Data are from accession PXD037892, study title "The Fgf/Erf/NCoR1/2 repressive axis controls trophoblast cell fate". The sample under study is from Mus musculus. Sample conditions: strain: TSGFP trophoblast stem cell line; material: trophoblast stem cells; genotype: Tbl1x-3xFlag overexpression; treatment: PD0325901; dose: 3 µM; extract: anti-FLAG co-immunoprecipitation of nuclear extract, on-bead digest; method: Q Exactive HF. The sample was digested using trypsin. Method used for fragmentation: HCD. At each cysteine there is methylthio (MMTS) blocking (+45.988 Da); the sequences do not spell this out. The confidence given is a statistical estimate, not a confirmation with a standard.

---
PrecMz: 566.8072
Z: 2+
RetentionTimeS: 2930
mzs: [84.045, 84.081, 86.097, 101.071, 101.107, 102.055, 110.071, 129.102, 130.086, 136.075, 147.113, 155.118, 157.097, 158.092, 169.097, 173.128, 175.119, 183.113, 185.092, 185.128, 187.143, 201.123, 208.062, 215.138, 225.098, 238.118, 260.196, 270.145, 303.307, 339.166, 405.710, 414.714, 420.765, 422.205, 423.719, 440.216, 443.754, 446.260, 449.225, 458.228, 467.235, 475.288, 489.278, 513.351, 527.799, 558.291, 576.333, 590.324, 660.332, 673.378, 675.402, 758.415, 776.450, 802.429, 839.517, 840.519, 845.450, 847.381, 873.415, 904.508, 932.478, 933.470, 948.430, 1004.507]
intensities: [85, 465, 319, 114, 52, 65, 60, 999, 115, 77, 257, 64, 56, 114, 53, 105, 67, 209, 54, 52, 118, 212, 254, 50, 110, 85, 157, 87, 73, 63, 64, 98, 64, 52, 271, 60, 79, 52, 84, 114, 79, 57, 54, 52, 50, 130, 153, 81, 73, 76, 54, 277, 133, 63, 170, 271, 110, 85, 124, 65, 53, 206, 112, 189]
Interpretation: KAMENIGELK
How sure: 0.99
Modifications: none; Elemental formula: C48H85N13O16S; Precursor mass error: +3.6 ppm; Share of listed intensity explained: 45%; Backbone bonds with an ion: 6 of 9; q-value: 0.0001; Taxon: Mus musculus; Neutral mass: 1131.600 Da
Identified fragments: y1-H2O = 129.102, Imm-K-NH3 = 84.081, Imm-L/I = 86.097, y1 = 147.113, b2-NH3 = 183.113, y8 = 933.470, y9 = 1004.507, y2 = 260.196, precursor-NH3^2 = 558.291, b8 = 873.415, y1-NH3 = 130.086, y8-H2O^2 = 458.228, Imm-E-H2O = 84.045, y8^2 = 467.235, Imm-E = 102.055, y7 = 802.429, y4 = 446.260, a1 = 101.107
Probably co-isolated: EVQTVTSIQK/2 at m/z 566.82, with y4 = 475.288, y5 = 576.333, y6 = 675.402, y7 = 776.450, y8 = 904.508